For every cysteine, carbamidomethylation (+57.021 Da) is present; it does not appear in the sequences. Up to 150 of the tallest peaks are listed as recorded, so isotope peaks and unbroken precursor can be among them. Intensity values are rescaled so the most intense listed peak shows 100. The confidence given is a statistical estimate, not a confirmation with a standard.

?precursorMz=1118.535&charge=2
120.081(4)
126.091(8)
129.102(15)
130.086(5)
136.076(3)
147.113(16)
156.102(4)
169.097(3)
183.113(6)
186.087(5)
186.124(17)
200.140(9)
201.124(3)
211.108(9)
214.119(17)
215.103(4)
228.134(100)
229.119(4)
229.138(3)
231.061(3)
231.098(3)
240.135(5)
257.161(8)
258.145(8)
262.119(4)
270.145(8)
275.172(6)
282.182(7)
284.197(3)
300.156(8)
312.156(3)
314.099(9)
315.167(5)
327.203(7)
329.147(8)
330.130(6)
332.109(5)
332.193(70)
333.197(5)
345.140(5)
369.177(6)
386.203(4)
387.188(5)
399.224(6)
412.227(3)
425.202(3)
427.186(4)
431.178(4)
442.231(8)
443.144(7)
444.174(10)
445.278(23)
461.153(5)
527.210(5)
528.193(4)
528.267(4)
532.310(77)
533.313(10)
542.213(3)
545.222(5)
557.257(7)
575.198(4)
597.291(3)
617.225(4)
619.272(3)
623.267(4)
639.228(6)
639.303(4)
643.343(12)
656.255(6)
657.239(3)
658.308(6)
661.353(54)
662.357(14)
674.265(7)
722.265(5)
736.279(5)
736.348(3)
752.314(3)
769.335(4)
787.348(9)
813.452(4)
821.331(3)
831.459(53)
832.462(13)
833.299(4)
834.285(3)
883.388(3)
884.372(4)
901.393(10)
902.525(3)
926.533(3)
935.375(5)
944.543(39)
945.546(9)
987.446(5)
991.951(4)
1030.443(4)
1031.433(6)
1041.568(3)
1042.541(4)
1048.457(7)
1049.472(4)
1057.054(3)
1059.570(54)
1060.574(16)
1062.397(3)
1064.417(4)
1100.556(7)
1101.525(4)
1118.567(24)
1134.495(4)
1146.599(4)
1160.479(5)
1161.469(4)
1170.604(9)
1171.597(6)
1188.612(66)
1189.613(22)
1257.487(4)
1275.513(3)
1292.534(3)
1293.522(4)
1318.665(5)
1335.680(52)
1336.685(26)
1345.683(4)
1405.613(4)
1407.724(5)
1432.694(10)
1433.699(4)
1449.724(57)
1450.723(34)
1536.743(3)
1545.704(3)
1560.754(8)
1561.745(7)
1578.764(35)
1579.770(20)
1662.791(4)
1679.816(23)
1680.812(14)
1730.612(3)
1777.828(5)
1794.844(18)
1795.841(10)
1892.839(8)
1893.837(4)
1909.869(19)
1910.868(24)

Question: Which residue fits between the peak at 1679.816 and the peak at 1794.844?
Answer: For a gap of 115.028, the match is aspartate (D), with residue mass 115.027.

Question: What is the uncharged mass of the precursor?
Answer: From (m/z − 1.00728) × 2 we get 2235.055 Da.

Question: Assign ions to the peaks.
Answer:
mz,ion
147.11,y1 +K
275.17,y2 +Q
332.19,y3 +G
445.28,y4 +I
532.31,y5 +S
661.35,y6 +E
831.46,y7 +K[+42.0106]
944.54,y8 +L
1059.57,y9 +D
1188.61,y10 +E
1335.68,y11 +F
1449.72,y12 +N
1578.76,y13 +E
1679.82,y14 +T
1794.84,y15 +D
1909.87,y16 +D
228.13,b2 +IN
327.20,b3 +V
442.23,b4 +D
557.26,b5 +D
658.31,b6 +T
787.35,b7 +E
901.39,b8 +N
1048.46,b9 +F
1292.53,b11 +ED
1405.61,b12 +L
129.10,y1-H2O
130.09,y1-NH3
257.16,y2-H2O
258.15,y2-NH3
315.17,y3-NH3
643.34,y6-H2O
813.45,y7-H2O
926.53,y8-H2O
1041.57,y9-H2O
1042.54,y9-NH3
1170.60,y10-H2O
1318.67,y11-NH3
1432.69,y12-NH3
1560.75,y13-H2O
1662.79,y14-NH3
1777.83,y15-NH3
1892.84,y16-NH3
211.11,b2-NH3
425.20,b4-NH3
769.34,b7-H2O
883.39,b8-H2O
884.37,b8-NH3
1030.44,b9-H2O
1031.43,b9-NH3
1160.48,b10-NH3
1275.51,b11-NH3
200.14,a2
183.11,int. SI-H2O
186.09,int. GQ
186.12,int. NV-CO
201.12,int. SI
214.12,int. NV
215.10,int. VD
229.12,int. DL
231.06,int. DD
231.10,int. TE
262.12,int. NF
284.20,int. LK[+42.0106]
300.16,int. K[+42.0106]E
314.10,int. DDT-H2O
329.15,int. NVD
330.13,int. VDD
332.11,int. DDT
345.14,int. TEN
369.18,int. K[+42.0106]ES-H2O
386.20,int. SIGQ
387.19,int. K[+42.0106]ES
399.22,int. DLK[+42.0106]
431.18,int. VDDT
444.17,int. NVDD
461.15,int. DDTE
528.27,int. EDLK[+42.0106]
120.08,immonium F
126.09,immonium K(ac)-NH3
229.14,b2 isotope
333.20,y3 isotope
533.31,y5 isotope
662.36,y6 isotope
832.46,y7 isotope
945.55,y8 isotope
1049.47,b9 isotope
1060.57,y9 isotope
1161.47,b10-NH3 isotope
1171.60,y10-H2O isotope
1189.61,y10 isotope
1293.52,b11 isotope
1336.69,y11 isotope
1433.70,y12-NH3 isotope
1450.72,y12 isotope
1561.75,y13-H2O isotope
1579.77,y13 isotope
1680.81,y14 isotope
1795.84,y15 isotope
1893.84,y16-NH3 isotope
1910.87,y16 isotope

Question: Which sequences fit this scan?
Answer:
#1 INVDDTENFEDLK[+42.0106]ESIGQK, probability 99%

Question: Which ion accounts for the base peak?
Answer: The ion at m/z 228.134 is b2, corresponding to the first 2 residues (IN), charge 1+.

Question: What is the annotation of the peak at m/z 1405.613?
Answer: Assignment for m/z 1405.613: b12, i.e. the first 12 residues (INVDDTENFEDL), charge 1+.